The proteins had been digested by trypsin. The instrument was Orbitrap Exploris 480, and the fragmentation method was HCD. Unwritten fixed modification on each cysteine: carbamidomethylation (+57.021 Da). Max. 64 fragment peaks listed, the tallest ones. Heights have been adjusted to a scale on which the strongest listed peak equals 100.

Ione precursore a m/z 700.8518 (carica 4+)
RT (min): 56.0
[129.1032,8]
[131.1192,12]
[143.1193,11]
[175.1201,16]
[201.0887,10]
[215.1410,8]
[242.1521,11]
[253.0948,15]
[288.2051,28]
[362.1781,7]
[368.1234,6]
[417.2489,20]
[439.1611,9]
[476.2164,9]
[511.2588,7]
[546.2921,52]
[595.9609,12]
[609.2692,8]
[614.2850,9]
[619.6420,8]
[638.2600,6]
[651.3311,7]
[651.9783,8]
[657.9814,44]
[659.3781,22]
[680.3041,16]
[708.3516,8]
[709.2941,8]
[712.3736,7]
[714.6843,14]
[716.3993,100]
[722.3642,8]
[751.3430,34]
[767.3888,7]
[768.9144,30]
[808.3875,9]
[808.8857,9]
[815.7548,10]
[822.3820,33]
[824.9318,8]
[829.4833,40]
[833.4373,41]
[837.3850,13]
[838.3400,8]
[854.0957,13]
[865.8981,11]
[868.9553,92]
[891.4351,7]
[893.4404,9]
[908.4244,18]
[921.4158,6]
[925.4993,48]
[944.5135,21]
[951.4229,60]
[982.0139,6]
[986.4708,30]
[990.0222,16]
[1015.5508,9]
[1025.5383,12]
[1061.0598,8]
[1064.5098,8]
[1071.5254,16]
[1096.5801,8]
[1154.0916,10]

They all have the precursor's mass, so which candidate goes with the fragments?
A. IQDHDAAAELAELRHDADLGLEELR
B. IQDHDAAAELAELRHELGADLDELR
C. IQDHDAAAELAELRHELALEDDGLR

A

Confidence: confident
Assignments: 175.1201 y(1), 288.2051 y(2), 417.2489 y(3), 546.2921 y(4), 659.3781 y(5), 716.3993 y(6), 829.4833 y(7), 944.5135 y(8), 1015.5508 y(9), 712.3736 y(12)^2+, 768.9144 y(13)^2+, 833.4373 y(14)^2+, 868.9553 y(15)^2+, 925.4993 y(16)^2+, 990.0222 y(17)^2+, 1025.5383 y(18)^2+, 1061.0598 y(19)^2+, 1096.5801 y(20)^2+, 1154.0916 y(21)^2+, 242.1521 b(2), 609.2692 b(5), 680.3041 b(6), 751.3430 b(7), 822.3820 b(8), 951.4229 b(9), 476.2164 b(9)^2+, 1064.5098 b(10), 767.3888 b(14)^2+, 893.4404 b(16)^2+, 595.9609 b(16)^3+, 619.6420 b(17)^3+, 986.4708 b(18)^2+, 657.9814 b(18)^3+, 1071.5254 b(20)^2+, 714.6843 b(20)^3+, 824.9318 y(14)-NH3^2+, 201.0887 int. AE, 253.0948 int. DH, 368.1234 int. DHD, 439.1611 int. DHDA